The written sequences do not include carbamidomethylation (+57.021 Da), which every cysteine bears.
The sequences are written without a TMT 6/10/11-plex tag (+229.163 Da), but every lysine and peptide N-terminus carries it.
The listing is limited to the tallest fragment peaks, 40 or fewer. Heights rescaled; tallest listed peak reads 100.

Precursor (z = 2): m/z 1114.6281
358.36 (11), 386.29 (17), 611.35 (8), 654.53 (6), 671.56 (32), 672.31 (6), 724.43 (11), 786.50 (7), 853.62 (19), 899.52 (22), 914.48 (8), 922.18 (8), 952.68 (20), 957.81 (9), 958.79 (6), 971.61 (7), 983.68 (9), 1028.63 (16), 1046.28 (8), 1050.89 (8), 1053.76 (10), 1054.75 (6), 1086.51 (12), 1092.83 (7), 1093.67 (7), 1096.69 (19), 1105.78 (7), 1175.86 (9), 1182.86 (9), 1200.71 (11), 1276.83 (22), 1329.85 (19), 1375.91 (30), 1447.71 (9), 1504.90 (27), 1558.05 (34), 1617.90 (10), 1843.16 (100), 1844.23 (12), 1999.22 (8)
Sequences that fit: {"GVPQIEVTFEIDVNGILR": 0.50, "GVPQIEVTFEIDVNGIIR": 0.50}
Leucine and isoleucine cannot be told apart here.
Assigned peaks for the first candidate: 671.56 y6 | 786.50 y7 | 899.52 y8 | 1028.63 y9 | 1175.86 y10 | 1276.83 y11 | 1375.91 y12 | 1504.90 y13 | 1617.90 y14 | 1843.16 y16 | 922.18 y16++ | 971.61 y17++ | 386.29 b2 | 611.35 b4 | 724.43 b5 | 853.62 b6 | 952.68 b7 | 1053.76 b8 | 1200.71 b9 | 1329.85 b10 | 1558.05 b12 | 654.53 y6-NH3 | 1182.86 b9-H2O | 358.36 a2 | 1105.78 precursor-H2O++ | 1054.75 b8 M+1 | 1844.23 y16 M+1

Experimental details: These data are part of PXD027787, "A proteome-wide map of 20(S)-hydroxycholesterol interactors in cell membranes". The sample derives from Mus musculus. Sample conditions: strain: NIH3T3; material: cell lysate; extract: biotinylated 20(S)-hydroxycholesterol probe pulldown; method: TMT10plex labelling, real-time search. Enzymatic digestion was performed using trypsin. Fragmented using CID. MS2 resolution: low (0.5 m/z tolerance).